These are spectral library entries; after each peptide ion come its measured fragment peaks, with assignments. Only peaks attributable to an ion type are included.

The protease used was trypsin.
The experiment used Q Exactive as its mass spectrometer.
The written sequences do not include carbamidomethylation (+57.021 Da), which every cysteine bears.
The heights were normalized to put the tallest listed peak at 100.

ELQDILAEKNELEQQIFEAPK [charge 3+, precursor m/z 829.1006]
101.0695 52 immonium Q
102.0552 17 a1
120.0810 19 immonium F
129.1023 59 y1-H2O
130.0864 14 y1-NH3
147.1125 26 y1
185.1280 7 internal LA
201.1228 16 internal DI-CO
215.1392 78 a2
225.1229 26 b2-H2O
226.1551 17 y2-H2O
227.1759 5 internal IL
229.1177 15 internal DI
242.1502 13 internal LQ
243.1330 11 b2
244.0930 58 internal QD
244.1654 100 y2
257.1251 5 internal QQ
277.1180 15 internal FE
315.2023 39 y3
342.2024 7 internal DIL
348.1557 5 internal FEA
353.1824 52 b3-H2O
357.1771 29 internal LQD
390.2008 7 internal IFE
444.2438 12 y4
468.2094 58 b4-H2O
486.2173 7 b4
581.2910 6 b5-H2O
591.3137 27 y5
599.3021 5 b5
704.3948 30 y6
815.4199 5 y7-NH3
832.4568 5 y7
960.5030 16 y8
1089.5515 22 y9
1202.6311 8 y10
1445.7283 15 y12
Reliability: almost certain